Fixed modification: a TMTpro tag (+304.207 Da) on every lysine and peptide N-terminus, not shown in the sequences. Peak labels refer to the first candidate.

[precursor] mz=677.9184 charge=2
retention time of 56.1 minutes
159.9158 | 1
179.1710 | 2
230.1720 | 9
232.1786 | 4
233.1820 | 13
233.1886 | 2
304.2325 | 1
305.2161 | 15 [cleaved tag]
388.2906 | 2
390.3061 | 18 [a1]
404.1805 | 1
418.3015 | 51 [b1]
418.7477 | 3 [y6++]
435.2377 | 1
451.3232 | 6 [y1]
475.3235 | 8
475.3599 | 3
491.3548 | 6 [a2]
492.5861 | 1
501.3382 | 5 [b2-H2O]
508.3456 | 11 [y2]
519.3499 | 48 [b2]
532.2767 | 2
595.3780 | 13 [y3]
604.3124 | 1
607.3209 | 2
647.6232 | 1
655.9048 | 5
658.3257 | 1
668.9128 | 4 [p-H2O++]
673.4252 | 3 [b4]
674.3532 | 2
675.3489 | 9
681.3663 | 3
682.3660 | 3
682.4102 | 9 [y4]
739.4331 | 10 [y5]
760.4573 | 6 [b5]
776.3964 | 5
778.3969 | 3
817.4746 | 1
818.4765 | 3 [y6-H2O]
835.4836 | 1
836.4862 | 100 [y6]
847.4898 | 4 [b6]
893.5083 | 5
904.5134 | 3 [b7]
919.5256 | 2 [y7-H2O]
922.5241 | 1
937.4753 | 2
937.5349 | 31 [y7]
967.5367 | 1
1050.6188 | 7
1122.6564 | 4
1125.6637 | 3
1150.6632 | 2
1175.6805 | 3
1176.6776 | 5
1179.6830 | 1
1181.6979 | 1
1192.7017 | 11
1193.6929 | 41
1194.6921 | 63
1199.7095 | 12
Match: LTPGSSGK
Conf.: near certain
Mass error: +8.1 ppm | Explained intensity: 58% | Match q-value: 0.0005 | Source protein: G protein-regulated inducer of neurite outgrowth 1 (Gprin1, Q3UNH4) | Neutral mass: 1353.822 Da | Order taken from the database: none

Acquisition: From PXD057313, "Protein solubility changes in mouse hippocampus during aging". Sample: Mus musculus. Sample details: run type: fraction series; material: hippocampus; fraction: 9. The digest was prepared with trypsin. For these measurements the instrument was Orbitrap Exploris 480 and fragmentation was done by HCD.